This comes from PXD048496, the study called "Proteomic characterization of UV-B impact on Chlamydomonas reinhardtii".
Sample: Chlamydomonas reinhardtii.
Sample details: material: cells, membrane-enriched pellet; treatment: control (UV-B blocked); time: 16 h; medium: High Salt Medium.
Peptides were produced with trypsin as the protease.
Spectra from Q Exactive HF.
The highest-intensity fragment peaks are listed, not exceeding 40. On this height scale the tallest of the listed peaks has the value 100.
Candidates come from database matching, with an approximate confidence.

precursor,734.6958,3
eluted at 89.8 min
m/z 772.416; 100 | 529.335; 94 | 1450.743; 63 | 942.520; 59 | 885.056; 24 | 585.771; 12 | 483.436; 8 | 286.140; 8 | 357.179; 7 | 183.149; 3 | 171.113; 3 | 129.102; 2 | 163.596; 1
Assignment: GDLAGDYGWDPLGLGADPTALK (toss-up)
Matched peaks: [(129.102, "y1-H2O+"), (171.113, "int. LG"), (286.140, "b3+"), (357.179, "b4+"), (529.335, "y5+"), (772.416, "y8+"), (942.520, "y10+")]